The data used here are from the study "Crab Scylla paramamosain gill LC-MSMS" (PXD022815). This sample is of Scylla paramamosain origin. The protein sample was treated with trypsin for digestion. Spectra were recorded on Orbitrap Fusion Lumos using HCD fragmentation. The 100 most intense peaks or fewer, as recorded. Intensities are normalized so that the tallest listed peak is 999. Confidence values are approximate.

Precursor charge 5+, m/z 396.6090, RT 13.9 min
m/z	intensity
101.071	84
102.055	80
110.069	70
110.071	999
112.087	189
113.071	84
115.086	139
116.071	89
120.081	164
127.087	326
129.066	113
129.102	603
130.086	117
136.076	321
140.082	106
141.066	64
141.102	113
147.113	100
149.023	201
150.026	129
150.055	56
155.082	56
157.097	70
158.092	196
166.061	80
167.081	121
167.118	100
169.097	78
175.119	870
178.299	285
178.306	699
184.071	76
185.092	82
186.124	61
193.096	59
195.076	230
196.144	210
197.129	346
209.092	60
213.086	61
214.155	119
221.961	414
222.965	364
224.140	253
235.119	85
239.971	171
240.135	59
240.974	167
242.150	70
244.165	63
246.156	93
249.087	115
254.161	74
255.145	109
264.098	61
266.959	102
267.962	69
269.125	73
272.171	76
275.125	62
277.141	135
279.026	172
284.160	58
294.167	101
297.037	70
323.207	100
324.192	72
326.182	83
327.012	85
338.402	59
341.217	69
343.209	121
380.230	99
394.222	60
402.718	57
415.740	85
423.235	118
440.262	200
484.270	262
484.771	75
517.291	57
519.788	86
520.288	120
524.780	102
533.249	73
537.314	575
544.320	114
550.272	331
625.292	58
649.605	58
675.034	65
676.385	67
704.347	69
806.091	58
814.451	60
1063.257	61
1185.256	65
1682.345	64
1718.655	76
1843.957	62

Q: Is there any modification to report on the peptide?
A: Yes: oxidation on M5.

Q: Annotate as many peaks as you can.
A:
101.071 a1
110.071 imm. H
112.087 imm. R-NH3
158.092 y1-NH3
175.119 y1
214.155 a2
224.140 b2-H2O
242.150 b2
246.156 y2
323.207 b3-H2O
324.192 b3-NH3
326.182 y3-NH3
341.217 b3
343.209 y3
415.740 y7 2+
423.235 y4-NH3
440.262 y4
484.270 y8 2+
484.771 y8 2+ isotope
519.788 y9 2+
520.288 y5-NH3
537.314 y5
676.385 y6-NH3

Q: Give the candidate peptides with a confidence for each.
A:
- QLVQM[+15.9949]NNPAHHRPPPAR (0.99)

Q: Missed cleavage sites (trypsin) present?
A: None present.

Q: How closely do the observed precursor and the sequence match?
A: The m/z calculates to 396.6086, so the error is +0.9 ppm.